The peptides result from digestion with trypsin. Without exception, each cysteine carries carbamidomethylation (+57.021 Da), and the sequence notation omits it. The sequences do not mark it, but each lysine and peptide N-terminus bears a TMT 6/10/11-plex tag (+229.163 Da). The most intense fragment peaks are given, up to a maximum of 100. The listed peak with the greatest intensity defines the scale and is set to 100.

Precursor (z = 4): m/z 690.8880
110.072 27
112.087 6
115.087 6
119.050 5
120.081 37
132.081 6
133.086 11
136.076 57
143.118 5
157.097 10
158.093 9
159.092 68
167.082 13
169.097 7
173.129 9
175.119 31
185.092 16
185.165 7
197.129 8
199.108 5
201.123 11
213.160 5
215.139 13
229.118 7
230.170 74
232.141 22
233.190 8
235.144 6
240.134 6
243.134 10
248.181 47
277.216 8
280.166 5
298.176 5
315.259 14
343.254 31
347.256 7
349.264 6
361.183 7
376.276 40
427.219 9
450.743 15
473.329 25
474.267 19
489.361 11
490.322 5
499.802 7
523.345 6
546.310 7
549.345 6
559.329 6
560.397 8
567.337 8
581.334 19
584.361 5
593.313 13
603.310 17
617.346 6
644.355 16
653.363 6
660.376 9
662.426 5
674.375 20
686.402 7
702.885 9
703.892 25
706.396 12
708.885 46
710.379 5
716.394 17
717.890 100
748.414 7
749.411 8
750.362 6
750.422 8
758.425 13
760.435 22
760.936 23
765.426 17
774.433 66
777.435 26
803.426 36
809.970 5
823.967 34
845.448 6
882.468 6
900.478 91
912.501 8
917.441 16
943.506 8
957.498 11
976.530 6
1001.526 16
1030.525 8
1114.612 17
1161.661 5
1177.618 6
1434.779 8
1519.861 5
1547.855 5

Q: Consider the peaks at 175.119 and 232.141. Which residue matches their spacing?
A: The separation is 57.022, consistent with glycine (G) at residue mass 57.021.

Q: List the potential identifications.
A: LPYRPAAYWSLVLTPSLELEGR
P(correct): 99%

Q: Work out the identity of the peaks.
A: 175.12 = y1, 232.14 = y2, 361.18 = y3, 474.27 = y4, 603.31 = y5, 716.39 = y6, 803.43 = y7, 900.48 = y8, 450.74 = y8^2, 1001.53 = y9, 1114.61 = y10, 343.25 = b1, 499.80 = b7^2, 1161.66 = b8, 581.33 = b8^2, 674.38 = b9^2, 1434.78 = b10, 717.89 = b10^2, 1547.86 = b11, 774.43 = b11^2, 823.97 = b12^2, 158.09 = y1-NH3, 882.47 = y8-H2O, 708.89 = b10-H2O^2, 765.43 = b11-H2O^2, 315.26 = a1, 1519.86 = a11, 157.10 = int PS-CO, 167.08 = int PS-H2O, 169.10 = int PA, 173.13 = int SL-CO, 185.09 = int PS, 185.17 = int LV-CO, 197.13 = int LT-H2O, 199.11 = int TP, 201.12 = int SL, 213.16 = int LV, 215.14 = int LT, 240.13 = int PAA, 243.13 = int LE, 280.17 = int PSL-H2O, 298.18 = int PSL, 427.22 = int PSLE, 112.09 = Imm-R-NH3, 136.08 = Imm-Y, 159.09 = Imm-W, 230.17 = cleaved tag